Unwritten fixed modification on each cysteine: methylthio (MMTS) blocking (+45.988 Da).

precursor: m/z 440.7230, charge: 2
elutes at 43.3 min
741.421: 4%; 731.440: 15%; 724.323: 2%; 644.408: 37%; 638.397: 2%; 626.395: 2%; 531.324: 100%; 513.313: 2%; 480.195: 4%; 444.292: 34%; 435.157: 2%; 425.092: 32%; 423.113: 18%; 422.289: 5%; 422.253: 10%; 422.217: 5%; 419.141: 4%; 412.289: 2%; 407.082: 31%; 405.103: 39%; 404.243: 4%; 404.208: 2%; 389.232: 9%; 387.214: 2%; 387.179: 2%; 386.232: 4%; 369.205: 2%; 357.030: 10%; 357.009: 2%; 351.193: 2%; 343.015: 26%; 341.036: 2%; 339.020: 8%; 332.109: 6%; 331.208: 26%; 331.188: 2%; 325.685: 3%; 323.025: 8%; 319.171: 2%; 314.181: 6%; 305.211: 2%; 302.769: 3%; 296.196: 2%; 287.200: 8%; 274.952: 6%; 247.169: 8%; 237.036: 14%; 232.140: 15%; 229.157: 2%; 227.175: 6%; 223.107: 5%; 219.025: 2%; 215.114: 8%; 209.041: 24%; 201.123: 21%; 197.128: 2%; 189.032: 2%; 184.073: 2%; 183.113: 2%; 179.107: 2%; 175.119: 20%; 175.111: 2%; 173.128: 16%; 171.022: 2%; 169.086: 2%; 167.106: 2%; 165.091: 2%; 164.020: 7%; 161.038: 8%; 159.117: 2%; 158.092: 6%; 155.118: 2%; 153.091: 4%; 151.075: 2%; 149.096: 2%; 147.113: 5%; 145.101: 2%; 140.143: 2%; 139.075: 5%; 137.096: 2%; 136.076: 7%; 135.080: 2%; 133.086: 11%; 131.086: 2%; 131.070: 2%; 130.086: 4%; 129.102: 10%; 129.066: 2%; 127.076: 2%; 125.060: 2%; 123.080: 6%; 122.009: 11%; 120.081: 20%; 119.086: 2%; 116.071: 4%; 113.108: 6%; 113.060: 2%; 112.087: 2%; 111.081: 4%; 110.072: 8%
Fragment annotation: 531.324: y5, 644.408: y6, 444.292: y4, 331.208: y3, 209.041: a2, 201.123: internal SL, 175.119: y1, 173.128: internal SL-CO, 232.140: y2, 731.440: y7, 237.036: b2, 122.009: a1, 215.114: y2-NH3, 158.092: y1-NH3, 332.109: b3-H2O, 314.181: y3-NH3, 419.141: b4-H2O, 219.025: b2-H2O, 183.113: internal SL-H2O, 112.087: immonium R-NH3, 626.395: y6-H2O, 513.313: y5-H2O
Plausible peptides:
1. CSLSLVGR, probability 0.99
Modified residues: only the fixed ones
Molecular formula: C35H65N11O11S2
Calculated monoisotopic mass: 879.4306 Da
Precursor mass error: +0.9 ppm
Share of listed intensity explained: 46%
Cleavages seen: 7 of 7
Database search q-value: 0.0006
From protein: Four and a half LIM domains protein 2 (FHL2, Q14192)
Taxon: Homo sapiens
Precursor neutral mass: 879.431 Da
Residues whose order the peaks leave open: none

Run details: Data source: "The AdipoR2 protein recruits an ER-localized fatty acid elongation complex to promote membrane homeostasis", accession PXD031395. Species in the dataset: Caenorhabditis elegans and Homo sapiens. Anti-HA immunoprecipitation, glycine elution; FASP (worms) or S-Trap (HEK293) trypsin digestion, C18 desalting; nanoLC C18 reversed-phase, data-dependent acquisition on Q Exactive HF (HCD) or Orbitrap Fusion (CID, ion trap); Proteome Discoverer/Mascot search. Enzyme used for proteolysis: trypsin. How were the ions fragmented? By HCD.